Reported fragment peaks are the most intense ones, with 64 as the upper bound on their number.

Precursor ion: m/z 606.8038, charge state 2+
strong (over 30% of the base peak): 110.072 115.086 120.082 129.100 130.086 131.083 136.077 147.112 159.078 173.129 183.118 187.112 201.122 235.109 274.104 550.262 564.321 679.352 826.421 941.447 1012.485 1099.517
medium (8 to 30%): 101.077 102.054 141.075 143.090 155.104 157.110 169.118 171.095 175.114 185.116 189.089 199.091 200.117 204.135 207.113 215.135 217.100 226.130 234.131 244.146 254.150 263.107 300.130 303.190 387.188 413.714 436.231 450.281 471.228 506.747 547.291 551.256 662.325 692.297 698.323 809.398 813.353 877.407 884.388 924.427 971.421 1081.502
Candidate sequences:
* ISADFDNFRK	0.99
Mods: none; Explained intensity: 51%; Measured neutral mass: 1211.593 Da; Residues the ladder does not order: F8-R9
Matched peaks: y1 at 147.112, y3 at 450.281, y4 at 564.321, y5 at 679.352, y6 at 826.421, y6++ at 413.714, y7 at 941.447, y7++ at 471.228, y8 at 1012.485, y8++ at 506.747, y9 at 1099.517, y9++ at 550.262, b2 at 201.122, b4 at 387.188, y1-NH3 at 130.086, y5-NH3 at 662.325, y6-NH3 at 809.398, y7-NH3 at 924.427, y9-H2O at 1081.502, b3-H2O at 254.150, a2 at 173.129, internal SAD at 274.104, Imm-F at 120.082

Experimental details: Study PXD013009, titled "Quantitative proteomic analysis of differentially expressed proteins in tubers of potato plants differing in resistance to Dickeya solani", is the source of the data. Species of origin: Solanum tuberosum. Experimental condition: material: tuber tissue. Proteins were subjected to digestion with trypsin. Instrument used: Q Exactive.